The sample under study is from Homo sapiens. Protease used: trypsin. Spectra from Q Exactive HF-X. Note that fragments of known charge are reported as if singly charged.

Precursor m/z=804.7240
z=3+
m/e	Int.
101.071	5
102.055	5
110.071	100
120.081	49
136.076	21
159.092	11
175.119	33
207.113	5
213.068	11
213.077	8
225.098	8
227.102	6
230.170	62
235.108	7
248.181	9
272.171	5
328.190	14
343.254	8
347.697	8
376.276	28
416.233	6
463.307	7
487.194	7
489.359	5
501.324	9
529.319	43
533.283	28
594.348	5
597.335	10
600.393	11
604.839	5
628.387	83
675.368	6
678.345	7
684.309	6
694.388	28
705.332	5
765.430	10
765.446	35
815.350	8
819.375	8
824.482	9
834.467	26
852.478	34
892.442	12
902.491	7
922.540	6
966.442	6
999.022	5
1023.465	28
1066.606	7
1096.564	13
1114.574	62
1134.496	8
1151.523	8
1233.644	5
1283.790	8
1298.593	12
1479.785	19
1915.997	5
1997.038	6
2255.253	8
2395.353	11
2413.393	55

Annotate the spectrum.
175.119: y1
533.283: y4
705.332: y6
819.375: y7
966.442: y8
1023.465: y9
1151.523: y10
1298.593: y11
416.233: b2
529.319: b3
628.387: b4
765.446: b5
852.478: b6
1114.574: b8
1134.496: y10-NH3
834.467: b6-H2O
1096.564: b8-H2O
501.324: a3
600.393: a4
824.482: a6
207.113: internal-SF-CO
225.098: internal-HS
235.108: internal-SF
487.194: internal-HSFD
101.071: imm Q
102.055: imm E
110.071: imm H
120.081: imm F
159.092: imm W
230.170: intact tag

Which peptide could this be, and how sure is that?
(tmt)-EGLVHSFDFQGFNGDWTAR (99%)